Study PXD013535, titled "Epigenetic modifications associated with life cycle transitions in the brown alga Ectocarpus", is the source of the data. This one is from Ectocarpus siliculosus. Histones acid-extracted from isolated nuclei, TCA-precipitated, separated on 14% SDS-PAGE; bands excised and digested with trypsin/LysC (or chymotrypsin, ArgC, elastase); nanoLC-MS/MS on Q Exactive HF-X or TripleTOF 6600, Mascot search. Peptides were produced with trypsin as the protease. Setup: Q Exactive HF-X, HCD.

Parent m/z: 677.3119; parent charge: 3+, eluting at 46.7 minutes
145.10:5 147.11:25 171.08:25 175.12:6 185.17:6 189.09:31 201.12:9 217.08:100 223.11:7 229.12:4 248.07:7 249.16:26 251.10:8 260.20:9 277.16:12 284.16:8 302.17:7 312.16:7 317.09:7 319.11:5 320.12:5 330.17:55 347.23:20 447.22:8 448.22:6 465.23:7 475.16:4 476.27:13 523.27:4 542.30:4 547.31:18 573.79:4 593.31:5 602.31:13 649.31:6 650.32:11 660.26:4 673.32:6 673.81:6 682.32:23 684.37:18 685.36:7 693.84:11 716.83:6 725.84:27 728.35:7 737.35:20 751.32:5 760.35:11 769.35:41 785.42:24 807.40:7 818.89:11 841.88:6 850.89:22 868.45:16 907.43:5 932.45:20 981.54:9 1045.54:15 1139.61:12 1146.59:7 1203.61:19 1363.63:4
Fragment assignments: y1 +K (147.11) | y2 +I (260.20) | y3 +S (347.23) | y4 +E (476.27) | y5 +A (547.31) | y6 +H (684.37) | y7 +T (785.42) | y8 +M(+15.99) (932.45) | y9 +L (1045.54) | y9 2+ (523.27) | y10 +T (1146.59) | y10 2+ (573.79) | y11 +G (1203.61) | y11 2+ (602.31) | y12 +C(+57.02) (1363.63) | y12 2+ (682.32) | y13 2+ +S (725.84) | y14 2+ +S (769.35) | y15 2+ +Y (850.89) | y16 2+ +L (907.43) | b2 +TD (217.08) | b3 +L (330.17) | y8-CH4SO (868.45) | y9-CH4SO (981.54) | y11-CH4SO (1139.61) | y11-H2O 2+ (593.31) | y12-CH4SO 2+ (650.32) | y12-H2O 2+ (673.32) | y12-NH3 2+ (673.81) | y13-CH4SO 2+ (693.84) | y13-H2O 2+ (716.83) | y14-CH4SO 2+ (737.35) | y14-H2O 2+ (760.35) | y15-CH4SO 2+ (818.89) | y15-H2O 2+ (841.88) | b3-H2O (312.16) | a2 (189.09) | a3 (302.17) | int(SI) (201.12) | int(YS-CO) (223.11) | int(DL) (229.12) | int(SC(+57.02)) (248.07) | int(LY-CO) (249.16) | int(YS) (251.10) | int(LY) (277.16) | int(C(+57.02)GT) (319.11)
Best match: TDLYSSC(+57.02)GTLM(+15.99)THAESIK
Confidence: very high, 99%
Modifications: carbamidomethylation on C7 and oxidation on M11 | Molecular formula: C84H136N22O32S2 | Error: +0.3 ppm | Explained intensity: 85% | Precursor neutral mass: 2028.914 Da | Order taken from the database: T1-D2